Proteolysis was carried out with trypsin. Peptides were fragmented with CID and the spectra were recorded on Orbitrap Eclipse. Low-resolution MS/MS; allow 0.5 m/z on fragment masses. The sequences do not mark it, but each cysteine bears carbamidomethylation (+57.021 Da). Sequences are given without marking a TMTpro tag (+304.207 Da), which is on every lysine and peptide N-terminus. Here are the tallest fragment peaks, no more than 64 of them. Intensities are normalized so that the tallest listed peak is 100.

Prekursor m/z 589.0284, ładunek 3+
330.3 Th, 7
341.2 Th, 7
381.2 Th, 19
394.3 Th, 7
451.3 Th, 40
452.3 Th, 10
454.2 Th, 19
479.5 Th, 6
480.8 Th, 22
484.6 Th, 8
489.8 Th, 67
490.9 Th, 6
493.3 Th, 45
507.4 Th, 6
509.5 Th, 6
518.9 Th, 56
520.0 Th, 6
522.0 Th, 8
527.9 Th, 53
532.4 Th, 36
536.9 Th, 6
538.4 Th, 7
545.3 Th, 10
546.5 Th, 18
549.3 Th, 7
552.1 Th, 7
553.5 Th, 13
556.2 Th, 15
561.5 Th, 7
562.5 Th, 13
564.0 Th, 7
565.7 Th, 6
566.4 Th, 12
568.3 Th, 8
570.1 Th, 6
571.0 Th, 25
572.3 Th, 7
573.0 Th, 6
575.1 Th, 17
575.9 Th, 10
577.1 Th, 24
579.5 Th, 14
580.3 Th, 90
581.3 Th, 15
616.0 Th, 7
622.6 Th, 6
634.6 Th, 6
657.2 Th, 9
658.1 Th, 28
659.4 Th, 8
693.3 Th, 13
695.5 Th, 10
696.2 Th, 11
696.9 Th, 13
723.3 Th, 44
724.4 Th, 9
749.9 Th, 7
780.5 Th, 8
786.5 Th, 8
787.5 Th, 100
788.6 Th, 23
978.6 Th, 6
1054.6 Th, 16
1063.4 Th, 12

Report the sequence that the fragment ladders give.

The precursor's neutral mass is 1764.063 Da, given m/z 589.0284 and charge 3+.

y ladder (C-terminus first), start = water + proton (19.018):
y1 451.3: +432.3 = K(+304.21)
y2 580.3: +129.0 = E
y3 693.3: +113.0 = L/I
y4 780.5: +87.2 = S
y6 978.6: +198.1 = a gap consistent with P + T, or V + V
Step from the last y ion to MH+: 786.5 = an open gap

Take a proton (1.007) as the start and read the b series from the N-terminus:
b2 546.5: +545.5 = a gap consistent with L/I + Q, after taking off the terminal +304.21
b3 659.4: +112.9 = L/I
b4 787.5: +128.1 = Q

Putting the steps together: [545.5]LQ[198.1]SLEK. This is not a full sequence. I and L are not distinguished.

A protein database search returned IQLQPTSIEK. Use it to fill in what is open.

(tmtpro)-IQ accounts for the 545.5 gap (calc. 545.350).
PT accounts for the 198.1 gap (calc. 198.100).
Total: 1764.064 Da calculated, 1764.063 Da from the precursor.

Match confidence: high, 99%
Marked peaks:
  451.3 y1
  580.3 y2
  693.3 y3
  780.5 y4
  978.6 y6
  489.8 y6++
  546.5 b2
  659.4 b3
  787.5 b4
  493.3 b6++
  536.9 b7++
  658.1 b9++
  1054.6 b7-H2O
  527.9 b7-H2O++
  452.3 y1 iso1
  581.3 y2 iso1
  788.6 b4 iso1